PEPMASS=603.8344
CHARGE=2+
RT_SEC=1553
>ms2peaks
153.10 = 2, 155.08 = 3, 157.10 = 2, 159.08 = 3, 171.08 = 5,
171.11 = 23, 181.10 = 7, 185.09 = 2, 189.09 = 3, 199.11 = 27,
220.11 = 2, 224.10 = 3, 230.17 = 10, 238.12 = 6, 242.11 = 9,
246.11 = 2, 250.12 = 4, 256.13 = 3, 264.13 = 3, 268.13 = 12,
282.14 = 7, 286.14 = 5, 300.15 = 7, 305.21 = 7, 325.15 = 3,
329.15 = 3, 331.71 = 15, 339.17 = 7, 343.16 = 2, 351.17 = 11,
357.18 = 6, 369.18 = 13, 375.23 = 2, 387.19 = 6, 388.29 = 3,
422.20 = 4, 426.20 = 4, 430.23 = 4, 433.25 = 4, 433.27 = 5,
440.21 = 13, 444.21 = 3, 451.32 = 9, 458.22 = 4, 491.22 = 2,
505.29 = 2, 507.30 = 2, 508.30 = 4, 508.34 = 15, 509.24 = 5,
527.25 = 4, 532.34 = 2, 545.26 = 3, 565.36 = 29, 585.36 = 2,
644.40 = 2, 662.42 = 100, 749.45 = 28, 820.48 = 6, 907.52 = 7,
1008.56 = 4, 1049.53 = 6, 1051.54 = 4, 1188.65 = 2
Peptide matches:
#1 TPTSASPGGK[TMTpro] [secure, 99%]
Mods: a TMTpro tag on K10; Chemical formula: C45[13C]7H88N12[15N]2O18; Organism: Mus musculus; Precursor neutral mass: 1205.654 Da; Residues the ladder does not order: T1-P2
Interpreted peaks:
mz,ion
662.42,y4
565.36,y3
749.45,y5
199.11,b2
171.11,a2
508.34,y2
369.18,b4-H2O
440.21,b5-H2O
268.13,internal-PTS-H2O
451.32,y1
242.11,internal-SPG
282.14,b3-H2O
305.21,cleaved tag
907.52,y7
181.10,b2-H2O
300.15,b3
820.48,y6
387.19,b4
238.12,internal-ASP-H2O
357.18,internal-PTSA
171.08,internal-TS-H2O
286.14,internal-PTS
1008.56,y8
430.23,a5
458.22,b5
527.25,b6-H2O
189.09,internal-TS
159.08,internal-SA
256.13,internal-ASP
155.08,internal-PG
444.21,internal-PTSAS
545.26,b6
224.10,internal-SPG-H2O
246.11,internal-SAS
157.10,internal-SP-CO
343.16,internal-SASP
375.23,y5^2+
185.09,internal-SP
644.40,y4-H2O

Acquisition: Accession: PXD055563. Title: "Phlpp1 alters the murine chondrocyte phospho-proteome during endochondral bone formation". Sample species: Mus musculus. Conditions of this sample: material: chondrocytes; extract: total protein (unenriched); fraction: 04. Proteins were proteolysed with trypsin. Data were collected on Orbitrap Fusion Lumos.